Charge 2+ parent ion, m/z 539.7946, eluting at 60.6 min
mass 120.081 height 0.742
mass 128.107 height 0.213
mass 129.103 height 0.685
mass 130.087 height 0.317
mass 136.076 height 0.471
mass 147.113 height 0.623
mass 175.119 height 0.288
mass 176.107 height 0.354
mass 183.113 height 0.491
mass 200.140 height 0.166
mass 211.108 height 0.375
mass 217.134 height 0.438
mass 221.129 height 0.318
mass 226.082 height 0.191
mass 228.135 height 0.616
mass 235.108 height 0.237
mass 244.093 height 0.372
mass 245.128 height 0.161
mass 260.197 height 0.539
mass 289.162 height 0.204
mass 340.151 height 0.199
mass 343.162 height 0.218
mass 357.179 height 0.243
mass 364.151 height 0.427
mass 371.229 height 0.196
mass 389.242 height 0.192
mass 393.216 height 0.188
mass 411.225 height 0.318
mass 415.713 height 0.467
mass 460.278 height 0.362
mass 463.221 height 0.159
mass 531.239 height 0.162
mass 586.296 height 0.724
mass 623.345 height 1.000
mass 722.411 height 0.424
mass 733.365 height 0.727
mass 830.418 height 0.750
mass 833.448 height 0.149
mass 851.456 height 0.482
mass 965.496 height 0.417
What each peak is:
y1 +K 147.113
y2 +L 260.197
y3 +E 389.242
y4 +A 460.278
y5 +Y 623.345
y6 +V 722.411
y7 +E 851.456
y8 +N 965.496
b2 +LN 228.135
b3 +E 357.179
y1-18 129.103
y1-17 130.087
y3-18 371.229
y7-18 833.448
b2-17 211.108
b3-17 340.151
a2 200.140
internal NE-18 226.082
internal YA 235.108
internal NE 244.093
internal NEV 343.162
internal YAE 364.151
internal EVYA 463.221
immonium Y 136.076
Peptide call: LNEVYAELK
Confidence: confident, 99%
Mods: none | Molecular formula: C49H79N11O16 | Calculated monoisotopic mass: 1077.5706 Da | Explained intensity: 58% | Bond coverage: 8 of 8 | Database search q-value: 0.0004 | Source protein: ATP-binding cassette sub-family F member 1 (101746856, A0A8R2ANH0) | Residues: 464-472 | Residues the ladder does not order: none

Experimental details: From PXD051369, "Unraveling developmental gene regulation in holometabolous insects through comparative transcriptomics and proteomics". The sample analysed here came from Bombyx mori. Conditions of this sample: material: whole animal; time: pupa, day 3 post-pupation; stage: pupa. Proteins were subjected to digestion with trypsin. Spectra were acquired by HCD fragmentation; the instrument was Orbitrap Exploris 480.